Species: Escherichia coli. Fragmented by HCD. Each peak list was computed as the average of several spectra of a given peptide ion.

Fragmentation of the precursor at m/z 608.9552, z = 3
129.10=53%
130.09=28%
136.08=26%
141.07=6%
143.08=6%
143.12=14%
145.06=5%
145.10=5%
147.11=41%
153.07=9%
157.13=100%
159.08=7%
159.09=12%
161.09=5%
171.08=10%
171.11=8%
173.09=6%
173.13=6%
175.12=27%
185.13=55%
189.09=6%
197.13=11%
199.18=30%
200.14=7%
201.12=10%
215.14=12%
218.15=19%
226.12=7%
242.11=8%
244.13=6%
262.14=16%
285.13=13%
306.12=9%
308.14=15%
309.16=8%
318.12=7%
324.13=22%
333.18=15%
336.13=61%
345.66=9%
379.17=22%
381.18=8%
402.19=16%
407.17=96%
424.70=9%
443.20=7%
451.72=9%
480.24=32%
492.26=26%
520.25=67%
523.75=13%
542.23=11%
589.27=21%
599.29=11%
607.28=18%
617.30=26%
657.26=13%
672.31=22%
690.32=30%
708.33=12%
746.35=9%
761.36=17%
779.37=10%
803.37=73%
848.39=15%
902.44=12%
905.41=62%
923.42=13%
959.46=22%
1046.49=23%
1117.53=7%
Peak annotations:
147.11: y1 +K
262.14: y2 +D
333.18: y3 +A
480.24: y4 +F
617.30: y5 +H
309.16: y5++
746.35: y6 +E
803.37: y7 +G
402.19: y7++
902.44: y8 +V
451.72: y8++
959.46: y9 +G
1046.49: y10 +S
523.75: y10++
1117.53: y11 +A
336.13: b3 +Q[Gln->pyro-Glu]SH
407.17: b4 +A
520.25: b5 +I
607.28: b6 +S
708.33: b7 +T
779.37: b8 +A
923.42: b10 +SG
129.10: y1-H2O
130.09: y1-NH3
244.13: y2-H2O
599.29: y5-H2O
318.12: b3-H2O
589.27: b6-H2O
690.32: b7-H2O
345.66: b7-H2O++
761.36: b8-H2O
381.18: b8-H2O++
848.39: b9-H2O
424.70: b9-H2O++
905.41: b10-H2O
171.08: a2
308.14: a3
379.17: a4
492.26: a5
141.07: internal-AS-H2O
145.06: internal-SG
145.10: internal-TA-CO
157.13: internal-AI-CO
159.08: internal-AS
161.09: internal-ST-CO
173.09: internal-TA
173.13: internal-IS-CO
185.13: internal-AI
189.09: internal-ST
201.12: internal-IS
285.13: internal-HF
306.12: internal-GEH-H2O
324.13: internal-GEH
ID: Q[Gln->pyro-Glu]SHAISTASGVGEHFADK
Certainty: very strong
Not ruled out: none
Share of listed intensity explained: 83% | Cleavages seen: 15 of 17